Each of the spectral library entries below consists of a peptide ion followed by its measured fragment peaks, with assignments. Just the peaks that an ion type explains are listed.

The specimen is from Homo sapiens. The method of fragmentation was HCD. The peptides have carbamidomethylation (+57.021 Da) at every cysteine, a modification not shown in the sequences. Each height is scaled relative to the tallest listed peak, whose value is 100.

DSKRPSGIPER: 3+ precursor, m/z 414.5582
175.0711:13%(a2) 175.1188:26%(y1) 201.1104:35%(y3²⁺) 203.0662:4%(b2) 227.1031:4%(PE internal) 304.1608:8%(y2) 364.6859:5%(b7²⁺) 376.2143:14%(y10³⁺)
384.1859:6%(y3-NH3) 401.2135:100%(y3) 408.5520:4%(precursor-H2O³⁺) 408.8860:5%(precursor-NH3³⁺) 456.2560:19%(y8²⁺) 520.3030:38%(y9²⁺) 563.8195:19%(y10²⁺) 571.3183:5%(y5)
658.3496:4%(y6) 710.3529:5%(b7-H2O) 728.3675:19%(b7) 755.4074:8%(y7) 813.4576:6%(a8) 841.4501:5%(b8)
How sure: 99%